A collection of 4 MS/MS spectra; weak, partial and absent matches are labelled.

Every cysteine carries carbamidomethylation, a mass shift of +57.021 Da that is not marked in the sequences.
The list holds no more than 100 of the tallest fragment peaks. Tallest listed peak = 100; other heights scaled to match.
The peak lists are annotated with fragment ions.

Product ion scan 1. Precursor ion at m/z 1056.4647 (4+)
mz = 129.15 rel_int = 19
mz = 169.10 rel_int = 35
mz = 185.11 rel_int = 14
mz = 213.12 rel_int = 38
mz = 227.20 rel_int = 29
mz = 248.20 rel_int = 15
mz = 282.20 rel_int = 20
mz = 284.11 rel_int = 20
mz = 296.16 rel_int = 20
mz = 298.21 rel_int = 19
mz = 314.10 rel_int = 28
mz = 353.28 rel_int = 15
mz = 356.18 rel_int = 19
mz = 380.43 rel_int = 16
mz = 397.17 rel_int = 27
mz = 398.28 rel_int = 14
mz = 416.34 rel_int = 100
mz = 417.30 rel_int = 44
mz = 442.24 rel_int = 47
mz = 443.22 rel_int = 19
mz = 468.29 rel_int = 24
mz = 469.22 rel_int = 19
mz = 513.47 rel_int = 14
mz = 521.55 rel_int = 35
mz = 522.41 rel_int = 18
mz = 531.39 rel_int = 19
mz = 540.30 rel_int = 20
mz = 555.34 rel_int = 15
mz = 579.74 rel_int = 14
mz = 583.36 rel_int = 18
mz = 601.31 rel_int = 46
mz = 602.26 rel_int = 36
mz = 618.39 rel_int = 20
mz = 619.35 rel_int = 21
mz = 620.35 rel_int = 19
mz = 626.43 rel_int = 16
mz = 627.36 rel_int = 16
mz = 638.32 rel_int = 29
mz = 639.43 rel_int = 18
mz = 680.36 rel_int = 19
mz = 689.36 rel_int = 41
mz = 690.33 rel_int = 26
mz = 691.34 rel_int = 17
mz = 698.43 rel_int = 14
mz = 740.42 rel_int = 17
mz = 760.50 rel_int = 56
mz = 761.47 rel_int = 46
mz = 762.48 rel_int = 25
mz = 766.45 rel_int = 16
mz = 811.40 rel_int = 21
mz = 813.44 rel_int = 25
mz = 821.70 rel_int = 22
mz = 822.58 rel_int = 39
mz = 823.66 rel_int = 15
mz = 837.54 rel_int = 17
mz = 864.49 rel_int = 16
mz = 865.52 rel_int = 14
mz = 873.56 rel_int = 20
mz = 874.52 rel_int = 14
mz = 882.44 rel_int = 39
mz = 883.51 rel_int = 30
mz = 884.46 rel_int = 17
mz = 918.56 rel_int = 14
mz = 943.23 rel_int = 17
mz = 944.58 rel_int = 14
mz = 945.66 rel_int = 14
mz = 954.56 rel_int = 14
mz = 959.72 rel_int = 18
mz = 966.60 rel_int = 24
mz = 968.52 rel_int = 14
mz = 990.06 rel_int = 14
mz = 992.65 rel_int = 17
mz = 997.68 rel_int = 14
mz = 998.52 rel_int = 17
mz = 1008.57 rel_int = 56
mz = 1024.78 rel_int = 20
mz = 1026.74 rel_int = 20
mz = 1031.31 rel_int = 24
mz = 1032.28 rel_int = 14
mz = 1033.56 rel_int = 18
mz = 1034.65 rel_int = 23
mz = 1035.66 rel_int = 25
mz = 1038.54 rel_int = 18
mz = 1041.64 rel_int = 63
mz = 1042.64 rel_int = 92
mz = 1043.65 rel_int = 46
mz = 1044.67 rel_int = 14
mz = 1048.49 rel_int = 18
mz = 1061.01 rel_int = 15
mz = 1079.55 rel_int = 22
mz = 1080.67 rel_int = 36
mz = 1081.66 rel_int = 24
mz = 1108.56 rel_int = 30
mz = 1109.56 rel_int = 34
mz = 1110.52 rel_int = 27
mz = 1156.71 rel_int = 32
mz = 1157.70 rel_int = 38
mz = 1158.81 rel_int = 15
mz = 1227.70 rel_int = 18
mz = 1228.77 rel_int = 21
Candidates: not identified

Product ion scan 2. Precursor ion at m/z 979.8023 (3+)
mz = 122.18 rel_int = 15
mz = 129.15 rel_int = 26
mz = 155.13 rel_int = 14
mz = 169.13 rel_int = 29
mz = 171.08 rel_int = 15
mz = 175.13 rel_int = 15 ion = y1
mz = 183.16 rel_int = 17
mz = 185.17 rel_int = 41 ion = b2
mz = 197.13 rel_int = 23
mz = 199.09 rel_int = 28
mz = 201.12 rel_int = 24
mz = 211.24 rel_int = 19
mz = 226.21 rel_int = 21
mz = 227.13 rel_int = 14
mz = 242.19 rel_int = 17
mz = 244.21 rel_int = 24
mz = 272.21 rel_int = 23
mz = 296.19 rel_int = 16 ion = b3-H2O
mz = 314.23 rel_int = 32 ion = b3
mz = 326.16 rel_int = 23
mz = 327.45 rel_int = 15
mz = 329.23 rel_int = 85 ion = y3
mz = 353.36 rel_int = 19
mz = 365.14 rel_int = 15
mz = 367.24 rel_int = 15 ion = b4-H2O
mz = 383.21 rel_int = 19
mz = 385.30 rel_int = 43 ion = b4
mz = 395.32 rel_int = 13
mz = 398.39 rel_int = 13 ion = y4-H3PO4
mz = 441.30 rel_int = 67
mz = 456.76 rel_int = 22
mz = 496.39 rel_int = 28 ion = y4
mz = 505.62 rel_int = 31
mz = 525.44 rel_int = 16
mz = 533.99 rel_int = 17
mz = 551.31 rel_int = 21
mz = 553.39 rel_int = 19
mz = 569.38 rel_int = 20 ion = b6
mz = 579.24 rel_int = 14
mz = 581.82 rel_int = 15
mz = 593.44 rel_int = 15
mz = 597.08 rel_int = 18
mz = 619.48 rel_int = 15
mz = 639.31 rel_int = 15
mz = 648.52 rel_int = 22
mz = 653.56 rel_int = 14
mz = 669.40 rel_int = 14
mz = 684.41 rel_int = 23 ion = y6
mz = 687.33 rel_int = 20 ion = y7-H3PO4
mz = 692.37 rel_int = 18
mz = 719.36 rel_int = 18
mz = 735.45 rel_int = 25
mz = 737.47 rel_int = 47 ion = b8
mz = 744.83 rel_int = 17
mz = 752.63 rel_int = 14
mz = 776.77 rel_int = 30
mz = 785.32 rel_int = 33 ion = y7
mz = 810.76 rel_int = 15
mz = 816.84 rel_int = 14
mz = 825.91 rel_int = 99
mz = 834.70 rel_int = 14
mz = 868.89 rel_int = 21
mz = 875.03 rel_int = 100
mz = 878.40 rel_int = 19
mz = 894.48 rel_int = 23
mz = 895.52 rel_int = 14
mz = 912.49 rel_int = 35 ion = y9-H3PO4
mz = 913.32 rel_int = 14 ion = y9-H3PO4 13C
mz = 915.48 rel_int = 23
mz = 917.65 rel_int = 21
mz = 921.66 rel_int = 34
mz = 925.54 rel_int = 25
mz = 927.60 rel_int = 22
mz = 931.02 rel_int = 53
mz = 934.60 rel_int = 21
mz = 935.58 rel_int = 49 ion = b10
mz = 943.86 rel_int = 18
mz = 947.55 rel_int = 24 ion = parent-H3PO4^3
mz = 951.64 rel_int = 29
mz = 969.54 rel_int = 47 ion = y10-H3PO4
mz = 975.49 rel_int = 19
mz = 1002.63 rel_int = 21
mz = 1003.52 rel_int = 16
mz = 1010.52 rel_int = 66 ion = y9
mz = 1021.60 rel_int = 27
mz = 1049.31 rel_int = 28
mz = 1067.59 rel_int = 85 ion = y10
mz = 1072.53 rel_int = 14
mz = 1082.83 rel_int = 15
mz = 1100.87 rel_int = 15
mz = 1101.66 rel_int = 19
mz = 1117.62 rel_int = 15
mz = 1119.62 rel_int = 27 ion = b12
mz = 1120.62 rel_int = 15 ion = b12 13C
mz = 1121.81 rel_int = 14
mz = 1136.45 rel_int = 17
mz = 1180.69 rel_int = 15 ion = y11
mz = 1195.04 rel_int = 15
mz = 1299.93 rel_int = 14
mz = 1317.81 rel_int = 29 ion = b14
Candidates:
#1 LAEAPSPAPTPSPTPVEDLGPQTSTS[Phospho]PGR (confidence 0.95)
Mass error: +1.6 ppm; Source protein: Protein scribble homolog (SCRIB, Q14160); Order not fixed by the main ion series: L1-A2, P5-S6, P7-A8, P9-T10, P11-S12, P13-T14, P15-D18, P21-Q22, S24-T25, P27-G28

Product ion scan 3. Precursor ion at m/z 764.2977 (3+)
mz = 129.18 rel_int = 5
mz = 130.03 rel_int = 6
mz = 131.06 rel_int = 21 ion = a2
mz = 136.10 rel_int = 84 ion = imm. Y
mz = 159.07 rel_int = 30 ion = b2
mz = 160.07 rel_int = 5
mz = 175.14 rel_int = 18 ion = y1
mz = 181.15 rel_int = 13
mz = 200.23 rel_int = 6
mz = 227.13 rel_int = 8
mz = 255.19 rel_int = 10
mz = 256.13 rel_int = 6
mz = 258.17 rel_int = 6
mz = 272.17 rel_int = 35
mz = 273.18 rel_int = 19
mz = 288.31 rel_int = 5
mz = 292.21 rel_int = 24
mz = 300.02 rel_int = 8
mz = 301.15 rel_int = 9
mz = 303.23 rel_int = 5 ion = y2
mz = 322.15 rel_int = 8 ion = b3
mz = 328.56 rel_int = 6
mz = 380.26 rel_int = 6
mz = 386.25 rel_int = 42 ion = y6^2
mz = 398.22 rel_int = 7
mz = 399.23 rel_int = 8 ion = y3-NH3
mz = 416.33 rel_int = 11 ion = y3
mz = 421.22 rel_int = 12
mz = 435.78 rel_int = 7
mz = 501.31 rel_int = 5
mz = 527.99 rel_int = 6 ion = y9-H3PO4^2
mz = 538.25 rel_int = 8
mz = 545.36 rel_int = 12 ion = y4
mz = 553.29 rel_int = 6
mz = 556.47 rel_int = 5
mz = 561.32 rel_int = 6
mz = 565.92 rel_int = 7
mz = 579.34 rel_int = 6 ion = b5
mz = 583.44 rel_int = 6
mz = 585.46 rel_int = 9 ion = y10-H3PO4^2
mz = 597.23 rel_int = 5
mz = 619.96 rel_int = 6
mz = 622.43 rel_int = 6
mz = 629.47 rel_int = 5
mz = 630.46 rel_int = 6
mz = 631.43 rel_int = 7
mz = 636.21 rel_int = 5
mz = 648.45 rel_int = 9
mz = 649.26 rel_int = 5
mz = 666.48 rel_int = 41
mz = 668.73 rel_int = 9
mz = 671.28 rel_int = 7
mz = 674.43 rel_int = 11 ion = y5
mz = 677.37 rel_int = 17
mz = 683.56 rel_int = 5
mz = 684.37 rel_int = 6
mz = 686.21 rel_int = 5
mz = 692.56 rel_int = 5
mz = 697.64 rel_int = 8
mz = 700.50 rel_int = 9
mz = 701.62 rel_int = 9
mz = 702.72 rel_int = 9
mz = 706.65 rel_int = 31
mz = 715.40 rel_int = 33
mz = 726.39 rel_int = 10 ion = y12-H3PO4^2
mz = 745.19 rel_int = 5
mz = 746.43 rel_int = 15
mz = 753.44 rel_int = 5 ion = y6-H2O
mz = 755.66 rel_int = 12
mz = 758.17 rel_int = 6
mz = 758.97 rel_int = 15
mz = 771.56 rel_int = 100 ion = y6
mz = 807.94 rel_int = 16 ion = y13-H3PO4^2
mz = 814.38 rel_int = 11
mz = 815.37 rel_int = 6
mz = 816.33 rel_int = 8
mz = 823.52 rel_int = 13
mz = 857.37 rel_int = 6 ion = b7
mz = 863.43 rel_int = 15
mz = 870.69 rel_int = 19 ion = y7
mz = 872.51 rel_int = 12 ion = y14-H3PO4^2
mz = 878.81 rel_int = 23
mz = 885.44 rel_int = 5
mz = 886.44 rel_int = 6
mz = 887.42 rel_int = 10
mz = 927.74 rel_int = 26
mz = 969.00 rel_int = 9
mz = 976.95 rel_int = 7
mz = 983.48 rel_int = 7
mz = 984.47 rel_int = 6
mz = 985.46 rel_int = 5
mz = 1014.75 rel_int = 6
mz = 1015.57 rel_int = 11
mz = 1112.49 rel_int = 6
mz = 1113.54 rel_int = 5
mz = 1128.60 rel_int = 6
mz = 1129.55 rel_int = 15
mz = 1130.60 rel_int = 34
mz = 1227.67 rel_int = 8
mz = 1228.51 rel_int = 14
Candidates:
#1 SAYQEYDS[Phospho]DS[Phospho]DVPEELKR (confidence 0.98)
Mass error: -0.1 ppm; Source protein: Syndetin (VPS50, Q96JG6); Order not fixed by the main ion series: S1-A2, Q4-E5, Y6-D7, S8-D11

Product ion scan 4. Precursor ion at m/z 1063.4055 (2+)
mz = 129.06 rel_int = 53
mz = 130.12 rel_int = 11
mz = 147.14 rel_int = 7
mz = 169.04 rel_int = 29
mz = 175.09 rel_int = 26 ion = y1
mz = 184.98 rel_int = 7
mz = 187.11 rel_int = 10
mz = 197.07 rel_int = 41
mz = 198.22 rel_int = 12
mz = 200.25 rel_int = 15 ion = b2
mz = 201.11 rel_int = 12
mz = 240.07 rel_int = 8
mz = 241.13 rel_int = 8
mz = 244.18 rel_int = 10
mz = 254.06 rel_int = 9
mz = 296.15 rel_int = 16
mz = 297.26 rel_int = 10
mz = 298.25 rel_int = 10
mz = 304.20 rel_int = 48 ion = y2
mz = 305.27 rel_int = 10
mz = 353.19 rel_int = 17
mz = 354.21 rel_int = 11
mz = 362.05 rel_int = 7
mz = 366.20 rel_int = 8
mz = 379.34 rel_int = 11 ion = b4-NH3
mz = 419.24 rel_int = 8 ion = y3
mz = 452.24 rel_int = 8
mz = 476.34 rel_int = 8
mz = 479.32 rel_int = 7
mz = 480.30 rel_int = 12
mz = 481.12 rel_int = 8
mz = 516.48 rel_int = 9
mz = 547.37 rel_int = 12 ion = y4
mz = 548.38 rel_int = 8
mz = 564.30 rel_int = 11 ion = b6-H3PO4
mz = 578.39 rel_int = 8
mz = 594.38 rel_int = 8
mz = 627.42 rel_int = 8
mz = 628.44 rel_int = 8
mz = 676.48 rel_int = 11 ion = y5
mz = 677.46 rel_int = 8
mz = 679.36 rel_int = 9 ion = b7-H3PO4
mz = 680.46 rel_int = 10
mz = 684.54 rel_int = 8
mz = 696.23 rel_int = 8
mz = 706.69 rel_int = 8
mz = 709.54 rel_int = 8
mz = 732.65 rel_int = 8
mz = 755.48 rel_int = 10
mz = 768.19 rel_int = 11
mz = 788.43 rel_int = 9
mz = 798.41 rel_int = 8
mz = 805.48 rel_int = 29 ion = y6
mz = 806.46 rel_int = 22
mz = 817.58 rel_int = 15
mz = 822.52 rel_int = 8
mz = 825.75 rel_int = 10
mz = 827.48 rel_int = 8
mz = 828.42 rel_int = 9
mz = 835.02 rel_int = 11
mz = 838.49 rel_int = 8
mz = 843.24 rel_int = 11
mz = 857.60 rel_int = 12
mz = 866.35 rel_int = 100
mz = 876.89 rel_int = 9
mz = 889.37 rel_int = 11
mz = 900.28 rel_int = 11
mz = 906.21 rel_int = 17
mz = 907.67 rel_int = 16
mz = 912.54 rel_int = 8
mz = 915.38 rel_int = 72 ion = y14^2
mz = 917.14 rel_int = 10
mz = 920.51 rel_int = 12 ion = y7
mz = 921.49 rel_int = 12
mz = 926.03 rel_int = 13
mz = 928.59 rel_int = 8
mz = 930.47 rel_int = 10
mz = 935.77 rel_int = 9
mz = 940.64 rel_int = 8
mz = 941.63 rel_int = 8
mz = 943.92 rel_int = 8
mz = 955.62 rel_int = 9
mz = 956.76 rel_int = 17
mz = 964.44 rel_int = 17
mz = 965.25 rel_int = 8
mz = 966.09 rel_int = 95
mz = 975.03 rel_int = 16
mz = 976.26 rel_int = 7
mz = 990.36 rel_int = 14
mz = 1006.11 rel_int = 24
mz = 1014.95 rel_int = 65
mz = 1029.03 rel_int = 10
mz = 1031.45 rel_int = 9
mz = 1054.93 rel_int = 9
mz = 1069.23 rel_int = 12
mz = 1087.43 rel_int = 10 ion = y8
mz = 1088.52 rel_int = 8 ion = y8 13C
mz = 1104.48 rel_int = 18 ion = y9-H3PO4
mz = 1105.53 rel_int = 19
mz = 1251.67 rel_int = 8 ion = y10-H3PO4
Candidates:
#1 AKPVVS[Phospho]DFDS[Phospho]DEEQDER (confidence 0.99)
Mass error: +1.8 ppm; Source protein: SWI/SNF-related matrix-associated actin-dependent regulator of chromatin subfamily A member 2 (SMARCA2, P51531); Order not fixed by the main ion series: A1-K2, V4-D9

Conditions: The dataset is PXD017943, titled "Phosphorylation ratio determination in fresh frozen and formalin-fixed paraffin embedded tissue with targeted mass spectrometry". The sample derives from Homo sapiens. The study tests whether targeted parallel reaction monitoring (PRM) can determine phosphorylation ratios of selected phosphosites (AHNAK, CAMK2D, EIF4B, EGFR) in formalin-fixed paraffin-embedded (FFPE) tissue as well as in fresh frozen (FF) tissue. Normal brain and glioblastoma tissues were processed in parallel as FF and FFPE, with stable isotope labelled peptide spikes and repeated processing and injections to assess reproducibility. The instrument was Orbitrap Fusion Lumos. Fragment masses are of low resolution, good to about 0.5 m/z.